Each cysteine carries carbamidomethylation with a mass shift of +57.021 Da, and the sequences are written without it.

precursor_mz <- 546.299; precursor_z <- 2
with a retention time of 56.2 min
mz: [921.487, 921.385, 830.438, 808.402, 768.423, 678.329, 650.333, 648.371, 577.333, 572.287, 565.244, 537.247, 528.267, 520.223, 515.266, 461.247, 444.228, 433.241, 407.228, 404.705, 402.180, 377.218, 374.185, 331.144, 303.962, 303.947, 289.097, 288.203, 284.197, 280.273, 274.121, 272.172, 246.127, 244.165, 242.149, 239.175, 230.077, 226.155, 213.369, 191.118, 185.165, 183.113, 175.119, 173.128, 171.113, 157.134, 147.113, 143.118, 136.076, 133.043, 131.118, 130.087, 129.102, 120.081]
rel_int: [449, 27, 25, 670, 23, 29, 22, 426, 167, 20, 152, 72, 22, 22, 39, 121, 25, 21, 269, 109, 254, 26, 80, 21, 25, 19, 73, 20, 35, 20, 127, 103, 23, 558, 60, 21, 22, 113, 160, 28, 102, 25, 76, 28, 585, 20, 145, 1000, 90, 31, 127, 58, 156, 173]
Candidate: AVICAGLYPK - 99%
PTMs: only the fixed ones
Explained intensity: 79%
Taxon: Mus musculus
What each peak is: 129.102 is y(1)-H2O | 130.087 is y(1)-NH3 | 133.043 is immonium C(cam) | 136.076 is immonium Y | 143.118 is a(2) | 147.113 is y(1) | 171.113 is b(2) | 226.155 is y(2)-H2O | 242.149 is int(AGL) | 244.165 is y(2) | 246.127 is int(IC-CO) | 274.121 is int(IC) | 284.197 is b(3) | 289.097 is int(CAG) | 402.180 is int(ICAG) | 404.705 is y(7)^2 | 407.228 is y(3) | 444.228 is b(4) | 461.247 is y(8)^2 | 515.266 is b(5) | 572.287 is b(6) | 577.333 is y(5) | 648.371 is y(6) | 808.402 is y(7) | 921.487 is y(8)

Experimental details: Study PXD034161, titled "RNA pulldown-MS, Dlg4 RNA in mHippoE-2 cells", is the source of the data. Organism: Mus musculus. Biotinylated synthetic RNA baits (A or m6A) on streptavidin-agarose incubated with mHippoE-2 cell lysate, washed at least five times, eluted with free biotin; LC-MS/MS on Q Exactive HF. Sample conditions: strain: mHippoE-2; material: hippocampal cell line lysate; extract: RNA pulldown, streptavidin-agarose, biotin elution. Proteolysis was carried out with trypsin. Measurements were performed with Q Exactive HF as the instrument.